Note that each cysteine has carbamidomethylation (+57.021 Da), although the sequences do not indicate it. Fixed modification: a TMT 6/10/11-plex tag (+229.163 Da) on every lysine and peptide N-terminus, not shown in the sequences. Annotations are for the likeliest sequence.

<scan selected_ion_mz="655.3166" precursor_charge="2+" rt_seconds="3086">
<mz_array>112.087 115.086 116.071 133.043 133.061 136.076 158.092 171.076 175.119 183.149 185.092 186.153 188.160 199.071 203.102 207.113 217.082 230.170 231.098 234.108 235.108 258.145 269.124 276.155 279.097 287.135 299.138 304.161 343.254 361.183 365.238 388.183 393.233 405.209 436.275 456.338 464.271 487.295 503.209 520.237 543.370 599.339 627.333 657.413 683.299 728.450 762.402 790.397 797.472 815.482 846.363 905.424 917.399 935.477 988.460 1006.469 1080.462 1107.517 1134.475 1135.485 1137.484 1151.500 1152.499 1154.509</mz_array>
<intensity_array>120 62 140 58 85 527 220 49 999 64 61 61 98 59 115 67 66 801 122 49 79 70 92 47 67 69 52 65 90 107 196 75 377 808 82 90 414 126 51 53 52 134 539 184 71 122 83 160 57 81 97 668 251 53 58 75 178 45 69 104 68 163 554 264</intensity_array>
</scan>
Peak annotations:
y1+: 175.12
y2+: 304.16
y3+: 405.21
y4+: 520.24
y5+: 683.30
y6+: 846.36
y7+: 917.40
b1+: 393.23
b2+: 464.27
b3+: 627.33
b4+: 790.40
b5+: 905.42
b6+: 1006.47
y1-NH3+: 158.09
y2-NH3+: 287.14
y3-NH3+: 388.18
y4-NH3+: 503.21
b6-H2O+: 988.46
a1+: 365.24
a2+: 436.28
a3+: 599.34
a4+: 762.40
int. DT-H2O: 199.07
int. TE-CO: 203.10
int. AY-CO: 207.11
int. DT: 217.08
int. TE: 231.10
int. AY: 235.11
int. YD: 279.10
immonium R-NH3: 112.09
immonium Y: 136.08
tag ion: 230.17
Matches:
- YAYYDTER 99%
Mass error: -0.2 ppm; Backbone bonds with an ion: 7 of 7; Protein match: Eukaryotic translation initiation factor 3 subunit F (EIF3F, O00303); Position in protein: 239-246; Organism: Homo sapiens; Neutral mass: 1308.619 Da; Order not fixed by the main ion series: none

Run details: In terms of species, the sample is from Homo sapiens. The study asks how N-glycosylation and ER quality control factors limit plasma membrane trafficking of PMP22 and its Charcot-Marie-Tooth disease variants. Myc-tagged wild type, glycosylation-deficient N41Q and unstable L16P PMP22 were expressed in HEK293 cells and co-immunoprecipitated with anti-myc beads; interacting proteins were quantified by TMT 6-plex against mock (untagged) controls. Experimental condition: strain: HEK293; material: cell lysate; treatment: anti-myc co-immunoprecipitation (PMP22 bait); extract: anti-myc immunoprecipitate; method: TMT 6-plex, MudPIT LC-MS/MS. The digestion used trypsin. Acquired with HCD fragmentation.